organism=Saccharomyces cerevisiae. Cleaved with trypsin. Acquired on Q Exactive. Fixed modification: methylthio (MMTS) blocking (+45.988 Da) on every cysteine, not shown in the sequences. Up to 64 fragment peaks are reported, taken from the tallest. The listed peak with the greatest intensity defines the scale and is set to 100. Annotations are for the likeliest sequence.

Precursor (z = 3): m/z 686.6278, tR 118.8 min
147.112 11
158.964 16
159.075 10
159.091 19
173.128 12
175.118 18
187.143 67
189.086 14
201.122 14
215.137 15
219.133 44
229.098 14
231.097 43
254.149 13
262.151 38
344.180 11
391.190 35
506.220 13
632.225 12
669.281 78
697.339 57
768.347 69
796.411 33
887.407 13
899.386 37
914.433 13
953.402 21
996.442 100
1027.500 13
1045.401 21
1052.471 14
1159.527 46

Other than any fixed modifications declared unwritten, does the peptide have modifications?
None.

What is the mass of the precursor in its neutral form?
2056.862 Da, found by subtracting 1.00728 from the m/z and multiplying the difference by 3.

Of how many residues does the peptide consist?
Number of residues: 16.

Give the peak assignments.
175.118 y1, 262.151 y2, 391.190 y3, 506.220 y4, 669.281 y5, 768.347 y6, 899.386 y7, 996.442 y8, 632.225 b5-H2O, 1045.401 b8-NH3, 229.098 internal PM

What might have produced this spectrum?
QCIMQHFQPMVYDESR (very strong)

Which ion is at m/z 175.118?
The ion y1 accounts for m/z 175.118: the last residue (R), charge 1+.

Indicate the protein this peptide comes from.
Partitioning protein REP1 (REP1, P03871), residues 12 to 27.

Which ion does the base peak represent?
At m/z 996.442 the ion is y8, which denotes the last 8 residues (PMVYDESR), charge 1+.